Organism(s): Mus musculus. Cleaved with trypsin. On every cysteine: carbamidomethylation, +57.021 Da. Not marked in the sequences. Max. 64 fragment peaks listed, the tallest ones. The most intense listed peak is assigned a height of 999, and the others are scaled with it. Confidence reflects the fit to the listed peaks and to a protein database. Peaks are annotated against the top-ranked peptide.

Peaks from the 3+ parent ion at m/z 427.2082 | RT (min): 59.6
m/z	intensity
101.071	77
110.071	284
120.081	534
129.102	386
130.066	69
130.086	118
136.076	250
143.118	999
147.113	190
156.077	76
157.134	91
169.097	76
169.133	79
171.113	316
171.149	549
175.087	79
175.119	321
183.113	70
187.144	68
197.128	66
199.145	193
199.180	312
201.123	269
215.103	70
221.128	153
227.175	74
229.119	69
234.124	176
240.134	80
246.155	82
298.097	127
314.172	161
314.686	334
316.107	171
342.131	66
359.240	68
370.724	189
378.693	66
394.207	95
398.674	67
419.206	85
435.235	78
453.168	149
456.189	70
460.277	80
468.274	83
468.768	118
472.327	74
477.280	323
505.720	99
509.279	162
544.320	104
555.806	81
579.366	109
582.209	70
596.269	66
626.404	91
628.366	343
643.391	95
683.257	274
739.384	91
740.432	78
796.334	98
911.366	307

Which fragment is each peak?
156.077 y1 +H, 316.107 y2 +C, 453.168 y3 +H, 582.209 y4 +E, 683.257 y5 +T, 342.131 y5(2+), 796.334 y6 +I, 398.674 y6(2+), 911.366 y7 +D, 456.189 y7(2+), 505.720 y8(2+) +V, 171.113 b2 +AV, 298.097 y2-H2O, 143.118 a2, 314.172 internal VVD, 110.071 imm H

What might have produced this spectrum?
AVVVDITEHCH
Posterior probability: 0.99

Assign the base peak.
You are looking at a2 at m/z 143.118, which corresponds to the first 2 residues (AV), charge 1+, minus CO.

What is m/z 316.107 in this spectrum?
m/z 316.107 is identified as y2, representing the last 2 residues (CH), charge 1+.

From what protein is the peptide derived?
High affinity copper uptake protein 1 (Slc31a1, Q8K211), residues 186 to 196.

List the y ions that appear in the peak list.
y1, y2, y3, y4, y5, y6, y7 and y8.